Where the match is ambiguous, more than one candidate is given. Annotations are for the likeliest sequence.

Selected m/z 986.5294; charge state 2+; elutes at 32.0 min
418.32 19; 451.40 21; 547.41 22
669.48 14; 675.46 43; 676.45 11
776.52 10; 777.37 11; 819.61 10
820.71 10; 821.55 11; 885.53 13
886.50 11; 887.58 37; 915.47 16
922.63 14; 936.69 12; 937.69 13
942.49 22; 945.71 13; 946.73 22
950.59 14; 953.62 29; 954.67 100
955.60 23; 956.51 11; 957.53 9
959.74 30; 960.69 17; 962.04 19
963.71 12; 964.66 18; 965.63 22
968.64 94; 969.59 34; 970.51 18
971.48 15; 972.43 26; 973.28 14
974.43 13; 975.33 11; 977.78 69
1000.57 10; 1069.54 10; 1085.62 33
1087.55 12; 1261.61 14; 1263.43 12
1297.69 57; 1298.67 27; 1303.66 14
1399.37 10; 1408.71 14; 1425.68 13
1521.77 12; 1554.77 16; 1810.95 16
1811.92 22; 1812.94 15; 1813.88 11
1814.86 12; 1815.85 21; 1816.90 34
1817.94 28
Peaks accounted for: 451.40 -> y1 +K(+304.21) | 669.48 -> y3 +MS | 885.53 -> y5 +SE | 972.43 -> y6 +S | 1085.62 -> y7 +L | 1297.69 -> y9 +PD | 1425.68 -> y10 +Q | 1554.77 -> y11 +E | 418.32 -> b1 +(+304.21)-L | 547.41 -> b2 +E | 675.46 -> b3 +Q | 887.58 -> b5 +PD | 1000.57 -> b6 +L | 1087.55 -> b7 +S | 1303.66 -> b9 +SE | 1521.77 -> b11 +MS | 1408.71 -> y10-NH3 | 1069.54 -> b7-H2O | 977.78 -> precursor-H2O^2 | 676.45 -> b3 iso1 | 973.28 -> y6 iso1 | 1298.67 -> y9 iso1
Peptide call: (+304.21)-LEQPDLSSEMSK(+304.21)
Conf.: 0.99
Monoisotopic mass: 1971.0480 Da
Share of listed intensity explained: 37%
Bond coverage: 8 of 11
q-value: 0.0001
Organism: Homo sapiens
Precursor neutral mass: 1971.044 Da
Residues whose order the peaks leave open: P4-D5, S8-E9, M10-S11

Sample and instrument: Sample species: Homo sapiens. Trypsin digestion with RapiGest, TMTpro 16plex labelling, C18 SPE, Accucore150 column 180 min gradient, Orbitrap Fusion Lumos, MS3 TMT with real-time search. Experimental condition: strain: HEK293T; material: cultured cells; extract: AHA-labelled newly synthesized proteins, streptavidin enrichment. Enzyme used for proteolysis: trypsin. The peptide ions were fragmented by CID; the mass spectrometer was Orbitrap Fusion Lumos. The fragment scans are low resolution (about ±0.5 m/z).